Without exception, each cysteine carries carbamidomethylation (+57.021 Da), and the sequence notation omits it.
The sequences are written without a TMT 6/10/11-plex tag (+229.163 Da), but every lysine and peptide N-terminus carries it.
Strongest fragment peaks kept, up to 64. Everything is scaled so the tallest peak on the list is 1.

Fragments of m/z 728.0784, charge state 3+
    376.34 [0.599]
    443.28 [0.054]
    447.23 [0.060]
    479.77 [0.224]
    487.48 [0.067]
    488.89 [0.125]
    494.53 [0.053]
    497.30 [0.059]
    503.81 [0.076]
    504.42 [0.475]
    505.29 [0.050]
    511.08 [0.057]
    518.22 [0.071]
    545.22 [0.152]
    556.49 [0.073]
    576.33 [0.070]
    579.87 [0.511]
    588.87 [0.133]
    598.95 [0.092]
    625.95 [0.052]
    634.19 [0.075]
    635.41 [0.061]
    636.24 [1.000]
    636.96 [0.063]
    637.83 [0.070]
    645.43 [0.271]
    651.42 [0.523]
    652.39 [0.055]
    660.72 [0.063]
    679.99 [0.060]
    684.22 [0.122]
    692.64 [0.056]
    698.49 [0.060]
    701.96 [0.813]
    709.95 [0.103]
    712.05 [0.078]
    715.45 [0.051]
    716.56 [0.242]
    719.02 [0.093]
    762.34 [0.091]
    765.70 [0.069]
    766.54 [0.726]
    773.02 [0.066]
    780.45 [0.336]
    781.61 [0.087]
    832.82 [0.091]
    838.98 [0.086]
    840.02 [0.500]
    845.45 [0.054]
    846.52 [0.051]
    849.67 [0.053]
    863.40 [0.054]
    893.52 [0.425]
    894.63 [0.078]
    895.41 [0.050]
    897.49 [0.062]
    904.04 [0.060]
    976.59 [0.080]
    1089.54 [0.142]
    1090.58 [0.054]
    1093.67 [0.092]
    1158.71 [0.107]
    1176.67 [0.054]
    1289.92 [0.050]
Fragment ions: 376.34 [y1], 504.42 [y2], 651.42 [y3], 780.45 [y4], 893.52 [y5], 447.23 [y5++], 503.81 [y6++], 1093.67 [y7], 762.34 [b5], 863.40 [b6], 976.59 [b7], 488.89 [b7++], 1089.54 [b8], 545.22 [b8++], 1176.67 [b9], 588.87 [b9++], 645.43 [b10++], 701.96 [b11++], 766.54 [b12++], 840.02 [b13++], 904.04 [b14++], 845.45 [b6-H2O], 479.77 [b7-H2O++], 1158.71 [b9-H2O], 579.87 [b9-H2O++], 636.24 [b10-H2O++], 505.29 [y2 iso1], 652.39 [y3 iso1], 781.61 [y4 iso1], 894.63 [y5 iso1], 1090.58 [b8 iso1]
Top hit: TAECATLLSIIEFQK (confidence 99%)
Mods: only the fixed ones; Formula: C92[13C]8H166N20[15N]2O29S; Calculated mass: 2181.2121 Da; Error: +0.6 ppm; Explained intensity: 77%; Protein match: Uncharacterized protein (PAPYR_2958, A0ABQ8UVE5); Residues: 363-377; Taxon: Paratrimastix pyriformis; Measured neutral mass: 2181.213 Da; Residues whose order the peaks leave open: T1-A5

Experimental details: The sample was sourced from Paratrimastix pyriformis. Sample details: material: cells; tmt channels: differential centrifugation subcellular fractions (LOPIT). The sample was digested using trypsin. Instrument: Orbitrap Fusion; fragmentation: CID. Fragments were measured at unit resolution, so match them within 0.5 m/z.